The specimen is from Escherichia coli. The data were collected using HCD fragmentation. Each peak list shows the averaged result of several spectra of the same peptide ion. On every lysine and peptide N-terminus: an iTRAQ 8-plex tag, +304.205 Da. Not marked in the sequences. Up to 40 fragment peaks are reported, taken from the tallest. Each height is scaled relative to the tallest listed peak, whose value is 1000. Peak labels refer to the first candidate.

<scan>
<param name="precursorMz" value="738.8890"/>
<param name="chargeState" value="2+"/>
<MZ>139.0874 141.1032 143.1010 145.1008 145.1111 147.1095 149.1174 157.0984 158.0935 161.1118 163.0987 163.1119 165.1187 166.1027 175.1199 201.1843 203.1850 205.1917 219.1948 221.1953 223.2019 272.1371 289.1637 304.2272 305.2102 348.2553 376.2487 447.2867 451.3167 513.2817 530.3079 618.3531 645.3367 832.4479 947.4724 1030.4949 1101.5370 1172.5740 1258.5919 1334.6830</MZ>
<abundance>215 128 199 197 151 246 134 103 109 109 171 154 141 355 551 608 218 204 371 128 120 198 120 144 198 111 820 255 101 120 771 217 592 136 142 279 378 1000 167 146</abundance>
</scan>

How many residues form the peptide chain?
Peptide length = 11 residues.

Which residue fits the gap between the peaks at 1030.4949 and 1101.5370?
That is a gap of 71.0421, so it matches alanine (A) (residue mass 71.0371).

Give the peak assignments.
175.1199 (y1 +R), 289.1637 (y2 +N), 530.3079 (y4 +QI), 645.3367 (y5 +D), 1030.4949 (y9), 1101.5370 (y10 +A), 376.2487 (b1 +A), 447.2867 (b2 +A), 618.3531 (b4 +GN), 832.4479 (b6 +VD), 947.4724 (b7 +D), 158.0935 (y1-NH3), 272.1371 (y2-NH3), 513.2817 (y4-NH3), 348.2553 (a1), 305.2102 (intact tag)

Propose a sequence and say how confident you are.
AAGNVDDQINR - 0.99

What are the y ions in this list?
y1, y2, y4, y5, y9 and y10.

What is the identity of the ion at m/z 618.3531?
At m/z 618.3531 the ion is b4, which denotes the first 4 residues (AAGN), charge 1+.

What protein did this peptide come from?
Inner membrane protein YejM (yejM, P0AD27), residues 419 to 429.

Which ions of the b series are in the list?
b1, b2, b4, b6 and b7.